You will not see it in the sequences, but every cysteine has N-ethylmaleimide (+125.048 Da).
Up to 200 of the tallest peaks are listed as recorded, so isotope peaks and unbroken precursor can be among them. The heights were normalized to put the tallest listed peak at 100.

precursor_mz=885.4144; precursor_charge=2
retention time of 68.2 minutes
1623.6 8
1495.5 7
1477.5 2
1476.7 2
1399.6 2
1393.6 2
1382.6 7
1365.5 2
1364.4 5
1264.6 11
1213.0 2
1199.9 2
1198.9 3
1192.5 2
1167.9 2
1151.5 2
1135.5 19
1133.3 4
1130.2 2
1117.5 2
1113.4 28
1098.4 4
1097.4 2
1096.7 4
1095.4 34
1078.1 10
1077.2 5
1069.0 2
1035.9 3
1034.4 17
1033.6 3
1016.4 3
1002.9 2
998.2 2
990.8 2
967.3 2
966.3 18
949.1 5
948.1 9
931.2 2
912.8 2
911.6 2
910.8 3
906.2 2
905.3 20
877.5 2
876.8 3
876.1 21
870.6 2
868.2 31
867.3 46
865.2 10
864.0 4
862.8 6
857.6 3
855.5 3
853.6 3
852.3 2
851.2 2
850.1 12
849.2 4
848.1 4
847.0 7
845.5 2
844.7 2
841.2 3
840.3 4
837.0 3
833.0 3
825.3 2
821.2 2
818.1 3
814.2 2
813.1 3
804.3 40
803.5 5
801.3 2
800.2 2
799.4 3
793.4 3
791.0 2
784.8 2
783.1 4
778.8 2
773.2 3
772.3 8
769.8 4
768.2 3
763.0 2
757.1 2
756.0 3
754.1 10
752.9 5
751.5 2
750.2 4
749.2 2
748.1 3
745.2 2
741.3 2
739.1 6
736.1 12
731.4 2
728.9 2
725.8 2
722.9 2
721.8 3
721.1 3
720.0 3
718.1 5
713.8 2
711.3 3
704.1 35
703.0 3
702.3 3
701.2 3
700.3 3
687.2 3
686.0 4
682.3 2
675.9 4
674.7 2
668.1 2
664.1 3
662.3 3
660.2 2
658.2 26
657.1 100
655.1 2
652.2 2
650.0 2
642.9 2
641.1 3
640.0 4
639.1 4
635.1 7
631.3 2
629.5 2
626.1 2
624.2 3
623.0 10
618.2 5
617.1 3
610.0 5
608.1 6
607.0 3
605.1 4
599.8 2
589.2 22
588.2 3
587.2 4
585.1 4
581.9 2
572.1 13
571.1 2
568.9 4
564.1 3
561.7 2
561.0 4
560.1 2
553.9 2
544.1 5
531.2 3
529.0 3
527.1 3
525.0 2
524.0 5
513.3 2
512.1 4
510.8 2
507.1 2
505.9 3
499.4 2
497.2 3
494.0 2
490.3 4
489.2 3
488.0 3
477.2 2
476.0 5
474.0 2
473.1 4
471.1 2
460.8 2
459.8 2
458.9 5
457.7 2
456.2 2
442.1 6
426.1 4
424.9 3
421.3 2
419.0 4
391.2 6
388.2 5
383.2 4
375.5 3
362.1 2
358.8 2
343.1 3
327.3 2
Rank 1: DFNEETETFPTALQK
Conf.: 99%
Lower-ranked matches: nothing close
Modifications: none | Formula: C78H116N18O29 | Precursor mass error: -0.7 ppm | Matched intensity: 40% | Precursor neutral mass: 1768.814 Da | Order taken from the database: D1-F2, N3-E4, P10-A12
Peaks accounted for:
- y3+, 388.2
- y4-NH3+, 442.1
- b4-H2O+, 488.0
- b5-H2O+, 617.1
- b5-NH3+, 618.2
- b5+, 635.1
- y6+, 657.1
- y6+ isotope, 658.2
- b6-H2O+, 718.1
- b6+, 736.1
- y13++, 754.1
- y7+, 804.3
- b7+, 865.2
- prec-H2O++, 876.1
- y8+, 905.3
- y8+ isotope, 906.2
- b8-H2O+, 948.1
- b8-H2O+ isotope, 949.1
- b8+, 966.3
- b8+ isotope, 967.3
- y9+, 1034.4
- b9-H2O+, 1095.4
- b9+, 1113.4
- y10+, 1135.5
- y11+, 1264.6
- b12+, 1382.6
- b13-H2O+, 1477.5
- b13+, 1495.5
- b14+, 1623.6

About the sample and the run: The sample was digested using trypsin. Which instrument and fragmentation? Orbitrap Fusion Lumos and CID. The fragment scans are low resolution (about ±0.5 m/z).